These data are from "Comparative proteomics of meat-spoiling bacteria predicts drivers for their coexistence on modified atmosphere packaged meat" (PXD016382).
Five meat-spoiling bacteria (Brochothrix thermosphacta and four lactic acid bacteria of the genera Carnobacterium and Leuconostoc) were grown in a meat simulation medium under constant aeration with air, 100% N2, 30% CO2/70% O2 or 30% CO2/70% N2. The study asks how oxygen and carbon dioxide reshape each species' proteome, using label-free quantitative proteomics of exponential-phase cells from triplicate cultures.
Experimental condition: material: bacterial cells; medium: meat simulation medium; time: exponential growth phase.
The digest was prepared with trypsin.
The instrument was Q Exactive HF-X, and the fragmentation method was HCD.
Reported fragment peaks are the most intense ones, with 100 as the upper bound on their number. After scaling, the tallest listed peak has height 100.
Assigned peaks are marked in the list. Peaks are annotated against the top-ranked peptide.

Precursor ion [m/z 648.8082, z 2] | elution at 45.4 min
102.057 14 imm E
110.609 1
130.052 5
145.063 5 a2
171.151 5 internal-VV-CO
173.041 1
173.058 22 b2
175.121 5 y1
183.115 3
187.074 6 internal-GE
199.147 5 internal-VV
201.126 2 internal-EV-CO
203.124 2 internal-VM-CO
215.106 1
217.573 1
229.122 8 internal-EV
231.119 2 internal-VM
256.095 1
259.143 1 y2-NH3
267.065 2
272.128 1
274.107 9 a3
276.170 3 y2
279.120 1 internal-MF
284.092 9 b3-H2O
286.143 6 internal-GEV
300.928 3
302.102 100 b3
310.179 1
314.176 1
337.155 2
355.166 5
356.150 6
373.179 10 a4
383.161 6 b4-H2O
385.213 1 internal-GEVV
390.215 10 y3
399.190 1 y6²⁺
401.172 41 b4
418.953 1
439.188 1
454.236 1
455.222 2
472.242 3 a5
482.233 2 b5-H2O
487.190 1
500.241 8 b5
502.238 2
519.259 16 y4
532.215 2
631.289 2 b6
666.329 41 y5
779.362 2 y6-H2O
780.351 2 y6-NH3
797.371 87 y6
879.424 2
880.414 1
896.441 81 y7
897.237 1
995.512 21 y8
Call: DGEVVMFENTR (0.99)
Modified residues: none
Explained intensity: 91%
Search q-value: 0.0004